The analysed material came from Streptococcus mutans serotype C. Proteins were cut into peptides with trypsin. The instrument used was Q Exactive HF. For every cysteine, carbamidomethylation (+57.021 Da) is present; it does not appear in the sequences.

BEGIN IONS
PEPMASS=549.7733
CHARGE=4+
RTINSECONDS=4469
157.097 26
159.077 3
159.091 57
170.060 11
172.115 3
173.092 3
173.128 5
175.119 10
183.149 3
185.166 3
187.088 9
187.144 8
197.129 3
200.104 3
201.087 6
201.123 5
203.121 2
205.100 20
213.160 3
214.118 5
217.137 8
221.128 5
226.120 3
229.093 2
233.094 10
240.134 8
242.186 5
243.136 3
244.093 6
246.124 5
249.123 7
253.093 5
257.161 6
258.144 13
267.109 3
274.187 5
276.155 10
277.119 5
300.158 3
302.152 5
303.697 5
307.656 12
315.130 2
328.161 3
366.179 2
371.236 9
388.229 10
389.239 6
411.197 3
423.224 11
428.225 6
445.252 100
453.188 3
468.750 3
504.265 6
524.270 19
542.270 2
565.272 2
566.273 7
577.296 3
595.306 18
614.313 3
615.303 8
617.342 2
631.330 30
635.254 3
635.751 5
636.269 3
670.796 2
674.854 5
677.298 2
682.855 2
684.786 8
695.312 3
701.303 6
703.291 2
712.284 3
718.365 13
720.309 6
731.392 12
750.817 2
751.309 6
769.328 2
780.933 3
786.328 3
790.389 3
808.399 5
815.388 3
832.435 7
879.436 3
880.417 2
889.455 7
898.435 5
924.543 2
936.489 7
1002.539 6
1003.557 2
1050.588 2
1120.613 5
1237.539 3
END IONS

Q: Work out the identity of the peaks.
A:
mz,ion
175.119,y1 +R
274.187,y2 +V
388.229,y3 +N
445.252,y4 +G
631.330,y5 +W
718.365,y6 +S
242.186,b2 +LK
936.489,b7
468.750,b7++
1120.613,b9 +IA
257.161,y2-NH3
428.225,y4-NH3
307.656,y5-NH3++
315.130,AQD internal
453.188,WEH internal
566.273,LWEH internal
159.091,imm W

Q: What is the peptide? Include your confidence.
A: LKELWEHIAQDDSWGNVR
Est. probability: 90%
Probable co-eluting peptide: MIDHFGITVQDLEK/3 at m/z 549.28, with y2 276.155, y3 389.239, y4 504.265, b6 701.303, y6 731.392, y7 832.435, y9 1002.539